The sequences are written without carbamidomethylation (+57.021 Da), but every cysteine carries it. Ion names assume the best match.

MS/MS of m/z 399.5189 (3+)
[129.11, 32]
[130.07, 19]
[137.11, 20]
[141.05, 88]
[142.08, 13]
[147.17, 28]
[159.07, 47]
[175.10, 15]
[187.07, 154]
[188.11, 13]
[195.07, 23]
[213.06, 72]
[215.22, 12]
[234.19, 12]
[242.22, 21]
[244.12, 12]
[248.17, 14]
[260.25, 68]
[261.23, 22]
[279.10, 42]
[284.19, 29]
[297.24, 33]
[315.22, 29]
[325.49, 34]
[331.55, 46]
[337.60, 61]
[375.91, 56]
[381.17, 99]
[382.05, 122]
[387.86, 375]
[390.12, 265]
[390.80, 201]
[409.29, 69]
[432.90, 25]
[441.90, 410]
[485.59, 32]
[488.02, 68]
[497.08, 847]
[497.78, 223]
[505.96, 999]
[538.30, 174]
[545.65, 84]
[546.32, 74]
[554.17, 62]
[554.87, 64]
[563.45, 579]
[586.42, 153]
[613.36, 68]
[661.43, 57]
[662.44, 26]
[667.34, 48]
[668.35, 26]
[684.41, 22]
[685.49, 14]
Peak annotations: y1 +K = 147.17, y3 +FD = 409.29, y4 +E = 538.30, y5 +E = 667.34, y7 2+ +SK = 441.90, y8 2+ +Q = 505.96, y9 2+ +D = 563.45, b2 +AD = 187.07, b3 +Q = 315.22, y1-H2O = 129.11, b3-H2O = 297.24, a2 = 159.07, y5 isotope = 668.35
Match: ADQSKEEFDK - 99%
Chemical formula: C50H77N13O21; Calculated mass: 1195.5357 Da; Error: -0.7 ppm; Matched intensity: 42%; Bond coverage: 7 of 9; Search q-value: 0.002; Protein: Fructose-bisphosphate aldolase class 1 (fda, A6QK93); Residues: 270-279; Neutral mass: 1195.535 Da; Stretches of unproven order: S4-K5, F8-D9

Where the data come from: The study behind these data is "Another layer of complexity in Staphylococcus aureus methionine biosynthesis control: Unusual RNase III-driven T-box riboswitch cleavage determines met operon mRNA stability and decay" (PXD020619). Organism: Staphylococcus aureus subsp. aureus str. Newman. Sample details: strain: Newman; material: cells; medium: chemically defined medium without methionine; treatment: methionine addition after methionine deprivation; dose: 10 mM methionine. Digestion protease: trypsin. Fragment m/z values are accurate only to about 0.5.